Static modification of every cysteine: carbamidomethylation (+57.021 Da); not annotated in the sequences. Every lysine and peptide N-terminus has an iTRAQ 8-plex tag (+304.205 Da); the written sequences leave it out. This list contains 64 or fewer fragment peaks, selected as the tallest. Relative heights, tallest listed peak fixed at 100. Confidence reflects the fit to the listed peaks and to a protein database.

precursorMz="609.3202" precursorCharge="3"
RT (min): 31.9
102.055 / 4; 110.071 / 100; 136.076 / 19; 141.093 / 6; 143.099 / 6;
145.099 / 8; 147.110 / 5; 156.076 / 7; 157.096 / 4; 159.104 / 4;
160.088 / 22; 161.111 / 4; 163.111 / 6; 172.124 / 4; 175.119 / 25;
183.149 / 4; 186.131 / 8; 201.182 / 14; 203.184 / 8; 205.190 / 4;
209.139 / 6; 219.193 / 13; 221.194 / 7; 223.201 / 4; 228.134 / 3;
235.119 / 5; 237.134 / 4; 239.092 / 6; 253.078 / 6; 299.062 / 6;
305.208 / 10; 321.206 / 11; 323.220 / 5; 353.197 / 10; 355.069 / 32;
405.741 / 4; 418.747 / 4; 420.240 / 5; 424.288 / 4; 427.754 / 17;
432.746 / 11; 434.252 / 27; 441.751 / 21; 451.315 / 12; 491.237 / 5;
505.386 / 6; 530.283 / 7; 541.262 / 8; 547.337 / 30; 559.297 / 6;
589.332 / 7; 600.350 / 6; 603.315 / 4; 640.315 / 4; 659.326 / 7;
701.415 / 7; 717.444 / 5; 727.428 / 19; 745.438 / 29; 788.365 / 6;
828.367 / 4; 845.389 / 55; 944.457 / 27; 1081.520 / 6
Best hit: ELPTHVGEEFAHR
Probability correct: 99%
PTMs: only the fixed ones; Formula: C74[13C]7H124N23[15N]O24; Theoretical neutral mass: 1824.9426 Da; Mass error: -2.1 ppm; Bond coverage: 9 of 12; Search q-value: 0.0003; From protein: Ras-related protein Rab-30 (C7M84_021899, A0A3R7PF71); Order not fixed by the main ion series: P3-T4, F10-H12
Ion assignments: 102.055 = imm(E); 110.071 = imm(H); 157.096 = int VG; 175.119 = y1; 209.139 = int HV-CO; 237.134 = int HV; 432.746 = b5-H2O²⁺; 434.252 = b1; 441.751 = b5²⁺; 530.283 = y4; 541.262 = y9²⁺; 547.337 = b2; 603.315 = p-H2O³⁺; 640.315 = y11²⁺; 659.326 = y5; 717.444 = a4; 727.428 = b4-H2O; 745.438 = b4; 788.365 = y6; 828.367 = y7-NH3; 845.389 = y7; 944.457 = y8; 1081.520 = y9

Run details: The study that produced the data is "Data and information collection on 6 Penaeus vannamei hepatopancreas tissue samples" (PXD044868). This one is from Penaeus vannamei. Sample conditions: material: hepatopancreas; treatment: white spot syndrome virus infection; time: 12 h post infection. Digested with trypsin. Run on Q Exactive HF.